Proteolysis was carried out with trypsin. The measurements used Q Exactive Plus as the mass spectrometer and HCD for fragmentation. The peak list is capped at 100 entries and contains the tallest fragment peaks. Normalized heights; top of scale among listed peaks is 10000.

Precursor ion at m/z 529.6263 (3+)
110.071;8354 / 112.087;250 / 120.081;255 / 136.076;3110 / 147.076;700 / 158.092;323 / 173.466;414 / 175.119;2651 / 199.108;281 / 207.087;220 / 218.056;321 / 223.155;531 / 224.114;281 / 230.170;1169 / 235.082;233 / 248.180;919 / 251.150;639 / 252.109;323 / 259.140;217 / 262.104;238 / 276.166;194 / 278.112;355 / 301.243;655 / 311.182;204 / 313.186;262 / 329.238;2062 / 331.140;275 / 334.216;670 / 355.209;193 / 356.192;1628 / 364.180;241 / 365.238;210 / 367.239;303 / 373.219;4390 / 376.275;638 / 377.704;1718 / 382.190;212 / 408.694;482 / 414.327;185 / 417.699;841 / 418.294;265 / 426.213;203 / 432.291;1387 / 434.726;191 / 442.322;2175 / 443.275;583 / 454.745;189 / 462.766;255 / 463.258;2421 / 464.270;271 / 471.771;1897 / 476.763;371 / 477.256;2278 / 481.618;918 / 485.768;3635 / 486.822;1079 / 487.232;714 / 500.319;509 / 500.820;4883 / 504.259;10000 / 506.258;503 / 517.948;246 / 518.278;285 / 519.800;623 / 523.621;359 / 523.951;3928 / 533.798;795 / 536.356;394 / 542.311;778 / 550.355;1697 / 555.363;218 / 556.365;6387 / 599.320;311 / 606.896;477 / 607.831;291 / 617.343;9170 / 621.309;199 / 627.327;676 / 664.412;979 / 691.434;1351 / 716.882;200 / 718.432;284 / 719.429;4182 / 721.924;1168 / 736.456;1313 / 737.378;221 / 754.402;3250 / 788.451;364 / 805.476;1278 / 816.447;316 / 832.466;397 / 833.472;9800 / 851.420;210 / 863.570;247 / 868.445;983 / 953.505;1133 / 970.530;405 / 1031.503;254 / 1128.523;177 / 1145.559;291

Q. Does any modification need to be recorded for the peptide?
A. Yes (a TMT 6/10/11-plex tag on the N-terminus).

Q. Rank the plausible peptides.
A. [TMT6plex]-VINYNHLMPTR
Estimated probability: 0.99

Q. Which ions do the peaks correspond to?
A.
y4: 504.26
b5: 833.47
y5: 617.34
immonium H: 110.07
b3: 556.37
y3: 373.22
b4: 719.43
parent-NH3 3+: 523.95
b6 2+: 485.77
y6: 754.40
immonium Y: 136.08
y1: 175.12
b6-NH3 2+: 477.26
b2: 442.32
b1: 329.24
y6 2+: 377.70
y3-NH3: 356.19
a4: 691.43
a5: 805.48
cleaved tag: 230.17
b6-NH3: 953.51
y7: 868.45
b7-NH3 2+: 533.80
b7 2+: 542.31
y4-NH3: 487.23
a1: 301.24
internal HL: 251.15
internal HL-CO: 223.16
b6: 970.53
b6-H2O 2+: 476.76
parent-H2O 3+: 523.62
internal NY: 278.11
y1-NH3: 158.09
internal NH: 252.11
b5-NH3: 816.45
b8-NH3 2+: 599.32
b8 2+: 607.83
y9: 1145.56
internal NH-CO: 224.11
internal PT: 199.11
y8: 1031.50
immonium R-NH3: 112.09
y6-NH3: 737.38
y2-NH3: 259.14
internal HLM: 382.19
y7-NH3: 851.42
y7-NH3 2+: 426.21
y10-NH3 2+: 621.31
y2: 276.17
y3-H2O: 355.21
y7 2+: 434.73
a2: 414.33
y9-NH3: 1128.52

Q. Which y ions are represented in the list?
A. y1, y2, y3, y4, y5, y6, y7, y8 and y9.